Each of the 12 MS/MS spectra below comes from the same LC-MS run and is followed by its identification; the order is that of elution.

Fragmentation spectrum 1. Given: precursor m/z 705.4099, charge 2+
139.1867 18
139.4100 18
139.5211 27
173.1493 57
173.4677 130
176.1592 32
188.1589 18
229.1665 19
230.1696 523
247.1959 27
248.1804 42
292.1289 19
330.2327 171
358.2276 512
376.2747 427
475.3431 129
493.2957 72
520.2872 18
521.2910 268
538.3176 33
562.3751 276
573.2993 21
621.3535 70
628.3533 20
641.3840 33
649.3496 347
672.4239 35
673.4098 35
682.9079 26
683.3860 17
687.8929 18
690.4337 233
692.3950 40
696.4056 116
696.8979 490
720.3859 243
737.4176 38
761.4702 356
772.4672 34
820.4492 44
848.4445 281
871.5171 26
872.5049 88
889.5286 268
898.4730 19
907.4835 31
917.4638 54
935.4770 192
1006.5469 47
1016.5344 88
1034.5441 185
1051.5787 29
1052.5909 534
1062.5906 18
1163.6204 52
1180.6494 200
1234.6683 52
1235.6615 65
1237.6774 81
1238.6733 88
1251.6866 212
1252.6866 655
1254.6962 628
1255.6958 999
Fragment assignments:
m/z 376.2747: y1
m/z 475.3431: y2
m/z 562.3751: y3
m/z 690.4337: y4
m/z 761.4702: y5
m/z 889.5286: y6
m/z 1052.5909: y7
m/z 358.2276: b1
m/z 521.2910: b2
m/z 649.3496: b3
m/z 720.3859: b4
m/z 848.4445: b5
m/z 935.4770: b6
m/z 1034.5441: b7
m/z 672.4239: y4-H2O
m/z 673.4098: y4-NH3
m/z 871.5171: y6-H2O
m/z 872.5049: y6-NH3
m/z 917.4638: b6-H2O
m/z 1016.5344: b7-H2O
m/z 330.2327: a1
m/z 493.2957: a2
m/z 621.3535: a3
m/z 692.3950: a4
m/z 820.4492: a5
m/z 907.4835: a6
m/z 1006.5469: a7
m/z 696.4056: parent-H2O++
m/z 696.8979: parent-NH3++
m/z 292.1289: YQ internal
m/z 230.1696: intact tag
Sequence: (+229.16)-QYQAQSVK(+229.16) [very strong]

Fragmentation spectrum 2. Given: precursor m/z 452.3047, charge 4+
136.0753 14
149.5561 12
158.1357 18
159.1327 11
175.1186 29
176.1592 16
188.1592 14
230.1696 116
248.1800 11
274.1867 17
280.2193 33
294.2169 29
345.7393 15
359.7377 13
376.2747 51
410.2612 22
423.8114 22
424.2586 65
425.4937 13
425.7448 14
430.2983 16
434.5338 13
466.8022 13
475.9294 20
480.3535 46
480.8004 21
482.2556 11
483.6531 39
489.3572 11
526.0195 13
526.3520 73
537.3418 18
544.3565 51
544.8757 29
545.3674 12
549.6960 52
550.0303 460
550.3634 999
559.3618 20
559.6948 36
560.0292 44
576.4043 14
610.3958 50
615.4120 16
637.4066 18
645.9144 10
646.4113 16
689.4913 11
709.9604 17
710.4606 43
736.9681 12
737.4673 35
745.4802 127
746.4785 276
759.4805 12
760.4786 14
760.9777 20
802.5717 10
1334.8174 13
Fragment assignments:
m/z 376.2747: y1
m/z 423.8114: y3++
m/z 480.3535: y4++
m/z 544.8757: y5++
m/z 610.3958: y6++
m/z 294.2169: b1++
m/z 359.7377: b2++
m/z 424.2586: b3++
m/z 480.8004: b4++
m/z 537.3418: b5++
m/z 230.1696: intact tag
Sequence: (+229.16)-K(+229.16)MEILK(+229.16)K(+229.16) [strong]

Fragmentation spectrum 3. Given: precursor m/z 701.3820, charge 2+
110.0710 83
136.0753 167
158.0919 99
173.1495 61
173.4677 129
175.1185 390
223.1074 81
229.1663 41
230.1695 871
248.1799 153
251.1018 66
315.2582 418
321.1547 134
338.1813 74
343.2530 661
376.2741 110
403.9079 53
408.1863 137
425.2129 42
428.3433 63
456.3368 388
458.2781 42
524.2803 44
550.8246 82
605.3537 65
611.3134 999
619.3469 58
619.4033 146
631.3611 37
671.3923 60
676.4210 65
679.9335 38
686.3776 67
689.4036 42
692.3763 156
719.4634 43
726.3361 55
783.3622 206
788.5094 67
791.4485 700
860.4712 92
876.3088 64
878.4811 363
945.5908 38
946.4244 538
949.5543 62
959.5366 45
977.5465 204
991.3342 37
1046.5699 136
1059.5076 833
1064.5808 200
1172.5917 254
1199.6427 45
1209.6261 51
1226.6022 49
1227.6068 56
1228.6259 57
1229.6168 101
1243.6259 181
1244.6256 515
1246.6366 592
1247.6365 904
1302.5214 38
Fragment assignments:
m/z 175.1185: y1
m/z 338.1813: y2
m/z 425.2129: y3
m/z 524.2803: y4
m/z 611.3134: y5
m/z 726.3361: y6
m/z 783.3622: y7
m/z 946.4244: y8
m/z 1059.5076: y9
m/z 343.2530: b1
m/z 456.3368: b2
m/z 619.4033: b3
m/z 676.4210: b4
m/z 791.4485: b5
m/z 878.4811: b6
m/z 977.5465: b7
m/z 1064.5808: b8
m/z 158.0919: y1-NH3
m/z 321.1547: y2-NH3
m/z 408.1863: y3-NH3
m/z 860.4712: b6-H2O
m/z 959.5366: b7-H2O
m/z 1046.5699: b8-H2O
m/z 1209.6261: b9-H2O
m/z 315.2582: a1
m/z 428.3433: a2
m/z 949.5543: a7
m/z 692.3763: parent-H2O++
m/z 223.1074: SY-CO internal
m/z 251.1018: SY internal
m/z 136.0753: Y immonium
m/z 230.1695: intact tag
Sequence: (+229.16)-IIYGDSVSYR [very strong]

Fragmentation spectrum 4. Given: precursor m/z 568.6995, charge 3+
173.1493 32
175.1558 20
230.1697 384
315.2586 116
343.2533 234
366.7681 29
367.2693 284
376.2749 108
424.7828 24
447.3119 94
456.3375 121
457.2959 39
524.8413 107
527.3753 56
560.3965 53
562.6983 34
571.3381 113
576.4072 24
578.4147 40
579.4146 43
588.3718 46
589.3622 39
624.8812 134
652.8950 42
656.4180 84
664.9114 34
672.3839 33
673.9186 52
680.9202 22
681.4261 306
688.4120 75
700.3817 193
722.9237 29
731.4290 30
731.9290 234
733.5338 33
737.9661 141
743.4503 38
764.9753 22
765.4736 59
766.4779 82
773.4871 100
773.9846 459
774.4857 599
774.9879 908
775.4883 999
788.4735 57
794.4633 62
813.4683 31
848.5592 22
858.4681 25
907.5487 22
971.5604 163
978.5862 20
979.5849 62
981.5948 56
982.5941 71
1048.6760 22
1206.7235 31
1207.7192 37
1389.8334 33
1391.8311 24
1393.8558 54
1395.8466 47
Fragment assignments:
m/z 376.2749: y1
m/z 733.5338: y2
m/z 367.2693: y2++
m/z 848.5592: y3
m/z 424.7828: y3++
m/z 1048.6760: y5
m/z 524.8413: y5++
m/z 589.3622: y6++
m/z 624.8812: y7++
m/z 681.4261: y8++
m/z 343.2533: b1
m/z 456.3375: b2
m/z 527.3753: b3
m/z 656.4180: b4
m/z 743.4503: b5
m/z 971.5604: b7
m/z 664.9114: b8++
m/z 315.2586: a1
m/z 562.6983: parent-H2O+++
m/z 230.1697: intact tag
Sequence: (+229.16)-ILAESLDK(+229.16)K(+229.16) [very strong]

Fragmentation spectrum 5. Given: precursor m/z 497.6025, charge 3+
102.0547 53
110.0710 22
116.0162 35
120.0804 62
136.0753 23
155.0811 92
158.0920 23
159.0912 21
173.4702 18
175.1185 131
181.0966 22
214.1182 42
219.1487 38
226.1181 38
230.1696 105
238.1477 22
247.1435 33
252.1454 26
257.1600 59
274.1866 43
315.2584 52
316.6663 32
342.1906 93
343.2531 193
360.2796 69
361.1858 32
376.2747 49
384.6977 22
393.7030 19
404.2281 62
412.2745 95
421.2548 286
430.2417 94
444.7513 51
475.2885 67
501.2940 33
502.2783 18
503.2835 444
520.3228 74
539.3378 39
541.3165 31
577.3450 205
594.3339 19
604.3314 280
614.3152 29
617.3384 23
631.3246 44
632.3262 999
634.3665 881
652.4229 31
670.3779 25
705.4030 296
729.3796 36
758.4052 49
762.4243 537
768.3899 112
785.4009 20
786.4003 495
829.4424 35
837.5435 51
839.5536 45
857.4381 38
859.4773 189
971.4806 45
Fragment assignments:
m/z 175.1185: y1
m/z 274.1866: y2
m/z 421.2548: y3
m/z 520.3228: y4
m/z 577.3450: y5
m/z 634.3665: y6
m/z 705.4030: y7
m/z 762.4243: y8
m/z 859.4773: y9
m/z 430.2417: y9++
m/z 343.2531: b1
m/z 503.2835: b2
m/z 632.3262: b3
m/z 729.3796: b4
m/z 786.4003: b5
m/z 857.4381: b6
m/z 971.4806: b8
m/z 158.0920: y1-NH3
m/z 257.1600: y2-NH3
m/z 404.2281: y3-NH3
m/z 617.3384: y6-NH3
m/z 614.3152: b3-H2O
m/z 768.3899: b5-H2O
m/z 315.2584: a1
m/z 475.2885: a2
m/z 604.3314: a3
m/z 758.4052: a5
m/z 829.4424: a6
m/z 155.0811: PG internal
m/z 214.1182: GGV internal
m/z 219.1487: VF-CO internal
m/z 226.1181: PGA internal
m/z 247.1435: VF internal
m/z 361.1858: GGVF internal
m/z 102.0547: E immonium
m/z 120.0804: F immonium
m/z 230.1696: intact tag
Sequence: (+229.16)-LC(+57.02)EPGAGGVFVR [very strong]

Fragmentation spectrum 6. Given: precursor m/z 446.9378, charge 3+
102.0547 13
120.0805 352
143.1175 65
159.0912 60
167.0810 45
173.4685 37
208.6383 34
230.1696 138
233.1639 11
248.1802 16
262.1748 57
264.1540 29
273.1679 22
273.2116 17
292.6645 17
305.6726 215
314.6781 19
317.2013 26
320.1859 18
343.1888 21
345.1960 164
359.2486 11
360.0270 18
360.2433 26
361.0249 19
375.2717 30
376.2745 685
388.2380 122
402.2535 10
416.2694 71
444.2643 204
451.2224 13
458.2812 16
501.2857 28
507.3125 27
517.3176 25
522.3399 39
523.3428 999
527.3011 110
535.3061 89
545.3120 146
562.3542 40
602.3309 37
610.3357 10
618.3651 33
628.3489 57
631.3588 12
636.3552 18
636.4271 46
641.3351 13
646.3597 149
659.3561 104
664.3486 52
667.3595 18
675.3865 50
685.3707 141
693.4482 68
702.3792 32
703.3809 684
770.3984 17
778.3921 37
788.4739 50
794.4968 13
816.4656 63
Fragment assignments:
m/z 376.2745: y1
m/z 523.3428: y2
m/z 262.1748: y2++
m/z 636.4271: y3
m/z 693.4482: y4
m/z 794.4968: y5
m/z 345.1960: b1
m/z 444.2643: b2
m/z 545.3120: b3
m/z 646.3597: b4
m/z 703.3809: b5
m/z 816.4656: b6
m/z 359.2486: y1-NH3
m/z 527.3011: b3-H2O
m/z 628.3489: b4-H2O
m/z 685.3707: b5-H2O
m/z 317.2013: a1
m/z 416.2694: a2
m/z 517.3176: a3
m/z 618.3651: a4
m/z 675.3865: a5
m/z 788.4739: a6
m/z 120.0805: F immonium
m/z 230.1696: intact tag
Sequence: (+229.16)-DVTTGIFK(+229.16) [very strong]

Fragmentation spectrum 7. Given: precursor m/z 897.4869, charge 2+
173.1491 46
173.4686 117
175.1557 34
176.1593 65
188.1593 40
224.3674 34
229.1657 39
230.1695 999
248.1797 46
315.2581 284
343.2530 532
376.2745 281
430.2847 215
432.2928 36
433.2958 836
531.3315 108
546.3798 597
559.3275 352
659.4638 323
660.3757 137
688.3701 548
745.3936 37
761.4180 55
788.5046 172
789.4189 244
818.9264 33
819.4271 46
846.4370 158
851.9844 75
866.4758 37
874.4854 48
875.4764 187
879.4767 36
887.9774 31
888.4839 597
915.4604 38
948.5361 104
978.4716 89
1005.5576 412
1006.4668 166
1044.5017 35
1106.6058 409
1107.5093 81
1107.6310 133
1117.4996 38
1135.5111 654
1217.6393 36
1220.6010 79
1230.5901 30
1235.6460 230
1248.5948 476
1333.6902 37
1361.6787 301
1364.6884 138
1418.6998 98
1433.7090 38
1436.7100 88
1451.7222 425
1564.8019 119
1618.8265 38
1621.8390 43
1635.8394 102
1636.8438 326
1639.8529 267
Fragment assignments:
m/z 376.2745: y1
m/z 433.2958: y2
m/z 546.3798: y3
m/z 659.4638: y4
m/z 788.5046: y5
m/z 948.5361: y6
m/z 1005.5576: y7
m/z 1106.6058: y8
m/z 1235.6460: y9
m/z 1364.6884: y10
m/z 1451.7222: y11
m/z 343.2530: b1
m/z 430.2847: b2
m/z 559.3275: b3
m/z 688.3701: b4
m/z 789.4189: b5
m/z 846.4370: b6
m/z 1006.4668: b7
m/z 1135.5111: b8
m/z 1248.5948: b9
m/z 1361.6787: b10
m/z 1418.6998: b11
m/z 1217.6393: y9-H2O
m/z 1433.7090: y11-H2O
m/z 1117.4996: b8-H2O
m/z 1230.5901: b9-H2O
m/z 315.2581: a1
m/z 531.3315: a3
m/z 660.3757: a4
m/z 761.4180: a5
m/z 978.4716: a7
m/z 1107.5093: a8
m/z 1220.6010: a9
m/z 1333.6902: a10
m/z 888.4839: parent-H2O++
m/z 230.1695: intact tag
Sequence: (+229.16)-LSEETGC(+57.02)EILGK(+229.16) [very strong]

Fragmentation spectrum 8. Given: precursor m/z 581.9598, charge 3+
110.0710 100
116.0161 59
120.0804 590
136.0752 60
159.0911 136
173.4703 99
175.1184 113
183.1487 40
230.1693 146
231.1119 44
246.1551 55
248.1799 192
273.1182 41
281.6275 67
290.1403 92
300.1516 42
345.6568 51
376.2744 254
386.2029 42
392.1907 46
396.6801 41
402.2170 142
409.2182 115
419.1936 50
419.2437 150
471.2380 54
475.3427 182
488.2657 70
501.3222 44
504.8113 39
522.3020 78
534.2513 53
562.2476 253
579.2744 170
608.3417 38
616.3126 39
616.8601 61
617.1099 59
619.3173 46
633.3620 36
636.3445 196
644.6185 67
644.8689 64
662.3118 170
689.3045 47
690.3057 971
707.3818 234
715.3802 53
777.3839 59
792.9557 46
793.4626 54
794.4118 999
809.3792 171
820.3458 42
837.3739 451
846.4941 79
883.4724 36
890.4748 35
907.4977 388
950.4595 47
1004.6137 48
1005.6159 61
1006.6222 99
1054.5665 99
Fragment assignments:
m/z 175.1184: y1
m/z 246.1551: y2
m/z 409.2182: y3
m/z 522.3020: y4
m/z 636.3445: y5
m/z 707.3818: y6
m/z 794.4118: y7
m/z 907.4977: y8
m/z 1054.5665: y9
m/z 402.2170: b2
m/z 562.2476: b3
m/z 690.3057: b4
m/z 837.3739: b5
m/z 950.4595: b6
m/z 392.1907: y3-NH3
m/z 619.3173: y5-NH3
m/z 777.3839: y7-NH3
m/z 890.4748: y8-NH3
m/z 820.3458: b5-NH3
m/z 534.2513: a3
m/z 662.3118: a4
m/z 809.3792: a5
m/z 273.1182: SAN internal
m/z 386.2029: LSAN internal
m/z 120.0804: F immonium
m/z 136.0752: Y immonium
m/z 230.1693: intact tag
Sequence: (+229.16)-GDC(+57.02)QFLSANLYAR [very strong]

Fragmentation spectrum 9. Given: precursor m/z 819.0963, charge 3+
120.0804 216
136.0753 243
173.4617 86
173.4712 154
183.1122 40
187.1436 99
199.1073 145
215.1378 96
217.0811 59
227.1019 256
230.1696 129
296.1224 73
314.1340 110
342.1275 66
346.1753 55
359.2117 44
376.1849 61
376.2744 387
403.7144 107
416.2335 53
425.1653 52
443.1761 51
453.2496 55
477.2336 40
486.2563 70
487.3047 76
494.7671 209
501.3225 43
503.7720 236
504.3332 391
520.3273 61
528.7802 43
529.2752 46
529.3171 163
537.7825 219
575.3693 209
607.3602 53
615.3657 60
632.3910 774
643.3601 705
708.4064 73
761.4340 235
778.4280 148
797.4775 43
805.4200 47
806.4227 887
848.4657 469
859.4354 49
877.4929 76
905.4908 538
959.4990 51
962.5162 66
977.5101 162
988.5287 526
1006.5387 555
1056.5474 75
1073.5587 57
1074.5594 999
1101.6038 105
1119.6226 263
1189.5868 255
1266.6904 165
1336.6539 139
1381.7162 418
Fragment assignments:
m/z 376.2744: y1
m/z 504.3332: y2
m/z 575.3693: y3
m/z 632.3910: y4
m/z 761.4340: y5
m/z 848.4657: y6
m/z 977.5101: y7
m/z 1074.5594: y8
m/z 537.7825: y8++
m/z 1189.5868: y9
m/z 1336.6539: y10
m/z 359.2117: b1
m/z 416.2335: b2
m/z 529.3171: b3
m/z 643.3601: b4
m/z 806.4227: b5
m/z 905.4908: b6
m/z 1006.5387: b7
m/z 1119.6226: b8
m/z 1266.6904: b9
m/z 1381.7162: b10
m/z 487.3047: y2-NH3
m/z 615.3657: y4-NH3
m/z 959.4990: y7-H2O
m/z 1056.5474: y8-H2O
m/z 528.7802: y8-H2O++
m/z 529.2752: y8-NH3++
m/z 988.5287: b7-H2O
m/z 1101.6038: b8-H2O
m/z 501.3225: a3
m/z 778.4280: a5
m/z 877.4929: a6
m/z 187.1436: TL-CO internal
m/z 199.1073: PE-CO internal
m/z 215.1378: TL internal
m/z 217.0811: ES internal
m/z 227.1019: PE internal
m/z 296.1224: PES-H2O internal
m/z 314.1340: PES internal
m/z 342.1275: DPE internal
m/z 376.1849: LFD internal
m/z 443.1761: PESE internal
m/z 477.2336: TLFD internal
m/z 120.0804: F immonium
m/z 136.0753: Y immonium
m/z 230.1696: intact tag
Sequence: (+229.16)-EGINYVTLFDPESEGAQK(+229.16) [very strong]
Another precursor seems to contribute: (+229.16)-DIAEGGSFDTFFTETSSGK(+229.16), 3+, precursor 818.74. Ions: y3 520.3273, y4 607.3602, y5 708.4064, b7 859.4354

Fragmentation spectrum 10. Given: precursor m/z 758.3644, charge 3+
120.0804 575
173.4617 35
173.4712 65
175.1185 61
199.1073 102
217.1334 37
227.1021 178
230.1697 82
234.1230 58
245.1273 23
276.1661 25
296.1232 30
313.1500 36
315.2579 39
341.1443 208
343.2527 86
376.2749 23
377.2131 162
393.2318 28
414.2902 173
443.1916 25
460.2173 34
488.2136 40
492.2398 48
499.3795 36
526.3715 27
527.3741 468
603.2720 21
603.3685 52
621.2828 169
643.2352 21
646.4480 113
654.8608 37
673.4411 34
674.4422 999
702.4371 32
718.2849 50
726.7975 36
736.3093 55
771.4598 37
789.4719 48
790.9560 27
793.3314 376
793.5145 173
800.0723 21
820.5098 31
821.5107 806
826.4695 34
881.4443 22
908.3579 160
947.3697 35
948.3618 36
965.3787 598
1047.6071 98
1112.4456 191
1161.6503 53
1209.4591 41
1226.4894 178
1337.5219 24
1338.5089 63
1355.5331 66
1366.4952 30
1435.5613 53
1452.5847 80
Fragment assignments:
m/z 175.1185: y1
m/z 276.1661: y2
m/z 377.2131: y3
m/z 492.2398: y4
m/z 621.2828: y5
m/z 736.3093: y6
m/z 793.3314: y7
m/z 908.3579: y8
m/z 965.3787: y9
m/z 1112.4456: y10
m/z 1226.4894: y11
m/z 1355.5331: y12
m/z 1452.5847: y13
m/z 726.7975: y13++
m/z 343.2527: b1
m/z 414.2902: b2
m/z 527.3741: b3
m/z 674.4422: b4
m/z 821.5107: b5
m/z 1047.6071: b7
m/z 1161.6503: b8
m/z 603.2720: y5-H2O
m/z 947.3697: y9-H2O
m/z 1209.4591: y11-NH3
m/z 1337.5219: y12-H2O
m/z 1338.5089: y12-NH3
m/z 1435.5613: y13-NH3
m/z 718.2849: y13-NH3++
m/z 315.2579: a1
m/z 499.3795: a3
m/z 646.4480: a4
m/z 793.5145: a5
m/z 199.1073: PE-CO internal
m/z 217.1334: FP-CO internal
m/z 227.1021: PE internal
m/z 245.1273: FP internal
m/z 341.1443: PEN internal
m/z 488.2136: FPEN internal
m/z 120.0804: F immonium
m/z 230.1697: intact tag
Sequence: (+229.16)-IALFFPENFGDGDEDTTR [very strong]

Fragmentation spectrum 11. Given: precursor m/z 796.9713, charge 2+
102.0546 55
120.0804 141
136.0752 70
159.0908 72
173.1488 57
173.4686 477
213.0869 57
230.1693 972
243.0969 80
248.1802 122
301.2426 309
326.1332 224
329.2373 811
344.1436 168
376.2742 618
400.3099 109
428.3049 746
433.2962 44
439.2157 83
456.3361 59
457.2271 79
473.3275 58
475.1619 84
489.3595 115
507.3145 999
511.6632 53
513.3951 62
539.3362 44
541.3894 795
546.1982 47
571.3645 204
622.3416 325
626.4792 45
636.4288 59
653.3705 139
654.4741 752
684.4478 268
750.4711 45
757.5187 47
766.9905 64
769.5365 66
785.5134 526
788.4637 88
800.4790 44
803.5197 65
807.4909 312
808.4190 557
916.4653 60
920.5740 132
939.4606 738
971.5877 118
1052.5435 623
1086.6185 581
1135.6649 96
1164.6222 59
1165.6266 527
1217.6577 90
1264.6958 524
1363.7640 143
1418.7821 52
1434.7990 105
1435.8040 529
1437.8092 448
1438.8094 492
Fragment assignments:
m/z 376.2742: y1
m/z 507.3145: y2
m/z 622.3416: y3
m/z 808.4190: y4
m/z 939.4606: y5
m/z 1052.5435: y6
m/z 1165.6266: y7
m/z 1264.6958: y8
m/z 329.2373: b1
m/z 428.3049: b2
m/z 541.3894: b3
m/z 654.4741: b4
m/z 785.5134: b5
m/z 971.5877: b6
m/z 1086.6185: b7
m/z 1217.6577: b8
m/z 301.2426: a1
m/z 400.3099: a2
m/z 513.3951: a3
m/z 626.4792: a4
m/z 757.5187: a5
m/z 159.0908: W immonium
m/z 230.1693: intact tag
Sequence: (+229.16)-VVLLMWDMK(+229.16) [strong]

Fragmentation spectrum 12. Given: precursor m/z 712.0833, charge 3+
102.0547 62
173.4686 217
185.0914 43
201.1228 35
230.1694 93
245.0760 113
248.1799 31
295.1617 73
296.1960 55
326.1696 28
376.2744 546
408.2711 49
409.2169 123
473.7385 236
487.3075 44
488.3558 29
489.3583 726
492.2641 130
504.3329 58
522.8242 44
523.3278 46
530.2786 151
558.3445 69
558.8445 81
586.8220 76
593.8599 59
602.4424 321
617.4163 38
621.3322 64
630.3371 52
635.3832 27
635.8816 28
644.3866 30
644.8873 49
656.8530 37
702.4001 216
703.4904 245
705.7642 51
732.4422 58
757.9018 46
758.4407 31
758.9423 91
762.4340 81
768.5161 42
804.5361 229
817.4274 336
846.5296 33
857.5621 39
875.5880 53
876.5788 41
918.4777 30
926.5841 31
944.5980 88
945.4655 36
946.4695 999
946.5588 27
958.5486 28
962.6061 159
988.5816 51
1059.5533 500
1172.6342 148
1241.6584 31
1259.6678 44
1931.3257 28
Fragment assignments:
m/z 376.2744: y1
m/z 489.3583: y2
m/z 602.4424: y3
m/z 703.4904: y4
m/z 804.5361: y5
m/z 962.6061: y7
m/z 492.2641: b2
m/z 702.4001: b4
m/z 817.4274: b5
m/z 946.4695: b6
m/z 1059.5533: b7
m/z 1172.6342: b8
m/z 1259.6678: b9
m/z 857.5621: y6-H2O
m/z 944.5980: y7-H2O
m/z 1241.6584: b9-H2O
m/z 918.4777: a6
m/z 201.1228: LS internal
m/z 245.0760: DE internal
m/z 326.1696: PLD internal
m/z 102.0547: E immonium
m/z 230.1694: intact tag
Sequence: (+229.16)-DFPLDELLSATTLIK(+229.16) [very strong]

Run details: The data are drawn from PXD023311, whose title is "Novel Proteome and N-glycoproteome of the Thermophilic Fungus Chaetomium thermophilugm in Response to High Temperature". Organism of origin: Thermochaetoides thermophila. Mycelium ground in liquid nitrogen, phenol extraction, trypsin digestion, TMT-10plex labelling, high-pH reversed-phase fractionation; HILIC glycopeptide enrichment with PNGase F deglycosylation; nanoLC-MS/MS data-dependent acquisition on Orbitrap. Conditions of this sample: strain: CGMCC 3.17990; material: mycelium; medium: CCM medium; time: 3 days growth; temperature: 30, 50 and 55 °C mixed in one TMT set; fraction: 11. Proteins were subjected to digestion with trypsin. The spectra come from Q Exactive Plus, and fragmentation was by HCD.